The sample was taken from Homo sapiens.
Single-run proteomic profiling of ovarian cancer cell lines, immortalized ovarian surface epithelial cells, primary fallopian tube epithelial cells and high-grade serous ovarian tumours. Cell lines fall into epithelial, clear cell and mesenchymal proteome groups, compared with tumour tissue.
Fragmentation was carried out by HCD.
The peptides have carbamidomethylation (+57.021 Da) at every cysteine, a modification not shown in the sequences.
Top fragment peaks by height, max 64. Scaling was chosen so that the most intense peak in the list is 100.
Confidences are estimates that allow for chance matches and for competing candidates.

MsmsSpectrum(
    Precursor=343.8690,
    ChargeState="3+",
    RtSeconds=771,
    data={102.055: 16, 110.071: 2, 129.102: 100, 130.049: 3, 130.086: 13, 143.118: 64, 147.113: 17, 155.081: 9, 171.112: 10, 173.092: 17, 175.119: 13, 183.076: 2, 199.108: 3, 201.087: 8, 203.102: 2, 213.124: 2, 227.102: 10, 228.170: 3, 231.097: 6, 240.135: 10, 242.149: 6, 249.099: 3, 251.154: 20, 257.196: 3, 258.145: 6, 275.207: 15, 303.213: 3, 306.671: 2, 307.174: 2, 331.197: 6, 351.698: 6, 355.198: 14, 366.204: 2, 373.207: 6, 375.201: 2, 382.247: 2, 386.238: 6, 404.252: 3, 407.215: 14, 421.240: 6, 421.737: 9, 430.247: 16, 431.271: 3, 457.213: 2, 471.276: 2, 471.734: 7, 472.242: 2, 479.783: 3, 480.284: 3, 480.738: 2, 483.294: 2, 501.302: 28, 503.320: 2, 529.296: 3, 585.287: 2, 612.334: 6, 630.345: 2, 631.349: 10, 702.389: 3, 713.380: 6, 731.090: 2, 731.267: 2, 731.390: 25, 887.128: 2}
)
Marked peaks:
147.113  y1
275.207  y2
404.252  y3
501.302  y4
251.154  y4 2+
630.345  y5
731.390  y6
366.204  y6 2+
430.247  y7 2+
479.783  y8 2+
171.112  b2
529.296  b5
129.102  y1-H2O
130.086  y1-NH3
257.196  y2-H2O
386.238  y3-H2O
483.294  y4-H2O
242.149  y4-H2O 2+
612.334  y5-H2O
306.671  y5-H2O 2+
713.380  y6-H2O
421.240  y7-H2O 2+
421.737  y7-NH3 2+
382.247  b4-H2O
143.118  a2
199.108  int EP-CO
203.102  int TE-CO
227.102  int EP
228.170  int VK
231.097  int TE
240.135  int EK-H2O
258.145  int EK
355.198  int PEK
102.055  imm. E
480.284  y8 2+ isotope
Sequences that fit:
  AVKTEPEKK	near certain
Molecular formula: C45H80N12O15
Precursor mass error: -1.4 ppm
Share of listed intensity explained: 76%
Neutral mass: 1028.585 Da
Residues the ladder does not order: none